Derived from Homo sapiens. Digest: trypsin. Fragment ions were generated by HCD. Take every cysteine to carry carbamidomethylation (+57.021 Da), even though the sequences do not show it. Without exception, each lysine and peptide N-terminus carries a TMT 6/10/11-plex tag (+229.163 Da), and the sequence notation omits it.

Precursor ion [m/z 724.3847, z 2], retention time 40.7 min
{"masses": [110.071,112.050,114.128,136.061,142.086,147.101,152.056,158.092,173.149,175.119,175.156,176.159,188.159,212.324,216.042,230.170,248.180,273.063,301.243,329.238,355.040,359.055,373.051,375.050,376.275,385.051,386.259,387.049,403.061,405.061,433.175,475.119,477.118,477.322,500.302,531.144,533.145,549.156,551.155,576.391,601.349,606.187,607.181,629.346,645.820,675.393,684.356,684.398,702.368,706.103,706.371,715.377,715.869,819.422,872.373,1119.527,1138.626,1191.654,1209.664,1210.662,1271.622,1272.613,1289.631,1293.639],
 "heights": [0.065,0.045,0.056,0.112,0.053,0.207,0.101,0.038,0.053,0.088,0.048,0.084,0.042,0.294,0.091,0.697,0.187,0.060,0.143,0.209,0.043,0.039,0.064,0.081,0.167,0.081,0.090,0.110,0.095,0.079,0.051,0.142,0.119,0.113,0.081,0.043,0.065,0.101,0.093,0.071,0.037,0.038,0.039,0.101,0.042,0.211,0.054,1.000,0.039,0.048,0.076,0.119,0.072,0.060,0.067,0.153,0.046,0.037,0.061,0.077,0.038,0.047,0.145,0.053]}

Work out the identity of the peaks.
376.275 is y1 +K; 477.322 is y2 +T; 576.391 is y3 +V; 819.422 is y4 +Y(+79.97); 1119.527 is y7 +GNE; 329.238 is b1 +V; 386.259 is b2 +G; 500.302 is b3 +N; 629.346 is b4 +E; 872.373 is b5 +Y(+79.97); 301.243 is a1; 601.349 is a4; 675.393 is parent-98^2+; 715.377 is parent-18^2+; 715.869 is parent-17^2+; 216.042 is imm(Y(ph)); 230.170 is whole tag

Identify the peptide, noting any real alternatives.
VGNEY(+79.97)VTK, very strong

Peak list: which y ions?
y1, y2, y3, y4 and y7.

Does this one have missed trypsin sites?
No, none.